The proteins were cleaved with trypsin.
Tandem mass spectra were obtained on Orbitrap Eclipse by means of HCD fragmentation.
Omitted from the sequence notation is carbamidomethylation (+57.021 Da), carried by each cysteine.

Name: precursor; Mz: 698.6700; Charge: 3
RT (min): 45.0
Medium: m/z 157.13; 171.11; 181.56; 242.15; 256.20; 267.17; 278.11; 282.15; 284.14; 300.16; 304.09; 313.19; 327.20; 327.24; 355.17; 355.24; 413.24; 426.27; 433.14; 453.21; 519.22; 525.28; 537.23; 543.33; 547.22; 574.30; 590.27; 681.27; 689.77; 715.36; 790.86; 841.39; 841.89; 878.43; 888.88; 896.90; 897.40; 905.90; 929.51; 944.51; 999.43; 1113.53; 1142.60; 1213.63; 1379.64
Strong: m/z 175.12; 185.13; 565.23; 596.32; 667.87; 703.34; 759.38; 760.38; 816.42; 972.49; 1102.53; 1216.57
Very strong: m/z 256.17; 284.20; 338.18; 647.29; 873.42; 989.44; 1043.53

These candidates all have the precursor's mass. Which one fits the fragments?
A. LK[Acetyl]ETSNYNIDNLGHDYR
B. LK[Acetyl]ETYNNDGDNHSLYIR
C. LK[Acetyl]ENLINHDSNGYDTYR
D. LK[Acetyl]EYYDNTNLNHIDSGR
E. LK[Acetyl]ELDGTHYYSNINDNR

It is A, LK[Acetyl]ETSNYNIDNLGHDYR. Tally of matched b and y ions: 17 for A, 6 for B, 6 for C, 5 for D and 5 for E.

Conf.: 90%
Alternatives: [Acetyl]-LKETSNYNIDNLGHDYR, 5%
Peak annotations (top candidate):
internal LG	171.11
y1	175.12
a2	256.20
b2-NH3	267.17
internal NY	278.11
internal K[Acetyl]E-H2O	282.15
b2	284.20
internal K[Acetyl]E	300.16
y2	338.18
b3	413.24
y3	453.21
y4	590.27
y5	647.29
b6	715.36
y6	760.38
y13++	790.86
y14++	841.39
y14++ 13C	841.89
b7	878.43
y15-H2O++	896.90
y15-NH3++	897.40
y15++	905.90
y8	989.44
y9	1102.53
y10	1216.57
y11	1379.64